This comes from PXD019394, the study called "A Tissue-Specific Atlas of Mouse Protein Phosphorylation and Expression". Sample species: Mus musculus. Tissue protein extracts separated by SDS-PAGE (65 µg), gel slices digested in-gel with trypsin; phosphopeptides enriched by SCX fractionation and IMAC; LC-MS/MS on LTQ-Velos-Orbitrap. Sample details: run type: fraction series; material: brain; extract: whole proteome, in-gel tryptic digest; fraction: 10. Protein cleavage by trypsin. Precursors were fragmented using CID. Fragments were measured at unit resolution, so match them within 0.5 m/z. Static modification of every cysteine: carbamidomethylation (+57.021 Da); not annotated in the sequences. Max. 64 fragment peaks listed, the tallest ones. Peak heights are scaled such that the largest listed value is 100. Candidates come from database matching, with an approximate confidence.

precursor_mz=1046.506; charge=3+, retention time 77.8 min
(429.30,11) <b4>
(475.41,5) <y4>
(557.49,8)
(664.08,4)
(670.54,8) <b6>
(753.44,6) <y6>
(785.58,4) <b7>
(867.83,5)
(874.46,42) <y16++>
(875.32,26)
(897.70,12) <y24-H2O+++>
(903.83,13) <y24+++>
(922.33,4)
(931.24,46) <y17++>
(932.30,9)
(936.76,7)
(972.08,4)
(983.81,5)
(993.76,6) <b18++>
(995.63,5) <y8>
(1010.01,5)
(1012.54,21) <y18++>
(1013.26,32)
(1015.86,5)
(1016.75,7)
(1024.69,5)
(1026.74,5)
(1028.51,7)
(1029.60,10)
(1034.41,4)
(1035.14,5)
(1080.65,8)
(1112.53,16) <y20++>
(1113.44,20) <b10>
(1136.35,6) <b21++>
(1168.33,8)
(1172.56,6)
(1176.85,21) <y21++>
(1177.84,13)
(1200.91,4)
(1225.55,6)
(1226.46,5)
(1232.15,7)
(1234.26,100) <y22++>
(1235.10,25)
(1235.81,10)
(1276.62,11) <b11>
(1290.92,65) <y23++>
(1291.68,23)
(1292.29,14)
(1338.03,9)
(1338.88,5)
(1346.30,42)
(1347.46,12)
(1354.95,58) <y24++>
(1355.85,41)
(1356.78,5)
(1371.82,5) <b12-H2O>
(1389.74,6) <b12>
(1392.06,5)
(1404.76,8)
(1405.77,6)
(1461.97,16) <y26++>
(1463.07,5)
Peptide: DVDVQIDQEAYLPEEIAGGVEIYN(+0.98)GDRK with an M+1 precursor [90%]
Calculated mass: 3135.4884 Da; Share of listed intensity explained: 54%; Protein: V-type proton ATPase subunit E 1 (Atp6v1e1, P50518); Observed mass: 3136.496 Da (M+1 peak)